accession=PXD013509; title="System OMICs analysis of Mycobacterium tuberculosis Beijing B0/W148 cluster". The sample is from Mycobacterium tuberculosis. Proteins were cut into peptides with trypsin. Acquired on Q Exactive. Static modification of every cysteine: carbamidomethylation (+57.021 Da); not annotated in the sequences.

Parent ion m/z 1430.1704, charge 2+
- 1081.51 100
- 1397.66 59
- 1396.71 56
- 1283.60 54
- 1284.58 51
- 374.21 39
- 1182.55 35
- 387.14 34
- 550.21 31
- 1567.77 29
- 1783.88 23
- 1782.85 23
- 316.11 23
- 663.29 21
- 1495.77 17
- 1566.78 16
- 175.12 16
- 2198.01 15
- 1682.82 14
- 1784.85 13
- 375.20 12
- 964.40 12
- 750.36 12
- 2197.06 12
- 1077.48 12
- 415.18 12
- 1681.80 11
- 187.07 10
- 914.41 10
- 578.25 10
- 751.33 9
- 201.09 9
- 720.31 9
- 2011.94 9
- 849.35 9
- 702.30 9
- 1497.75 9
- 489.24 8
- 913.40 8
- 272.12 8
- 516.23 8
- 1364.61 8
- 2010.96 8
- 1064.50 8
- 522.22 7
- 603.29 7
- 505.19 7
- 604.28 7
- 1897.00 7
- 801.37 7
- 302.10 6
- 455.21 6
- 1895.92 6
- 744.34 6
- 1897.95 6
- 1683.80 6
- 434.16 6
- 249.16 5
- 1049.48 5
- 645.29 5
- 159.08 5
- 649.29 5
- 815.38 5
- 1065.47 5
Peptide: DAEAYLGEDITDAVITTPAYFNDAQR
Match probability: 0.99
Mods: none | Molecular formula: C125H187N31O46 | Share of listed intensity explained: 69% | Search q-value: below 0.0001 | Protein's organism: Mycobacterium tuberculosis | Stretches of unproven order: D1-A2, P18-A19, A24-Q25
Identified fragments:
a(2)	159.08
y(1)	175.12
b(2)	187.07
int AE	201.09
int AEA	272.12
int GED	302.10
b(3)	316.11
y(3)	374.21
b(4)	387.14
int LGED	415.18
y(4)	489.24
a(5)	522.22
b(5)	550.21
y(5)	603.29
b(6)-H2O	645.29
b(6)	663.29
b(7)-H2O	702.30
b(7)	720.31
y(6)	750.36
b(8)	849.35
y(7)	913.40
b(9)	964.40
a(10)	1049.48
y(9)-NH3	1064.50
b(10)	1077.48
y(9)	1081.51
y(10)	1182.55
y(11)	1283.60
b(13)	1364.61
y(12)	1396.71
y(13)	1495.77
y(14)	1566.78
y(14) isotope	1567.77
y(15)	1681.80
y(16)	1782.85
y(17)	1895.92
y(18)	2010.96
y(20)	2197.06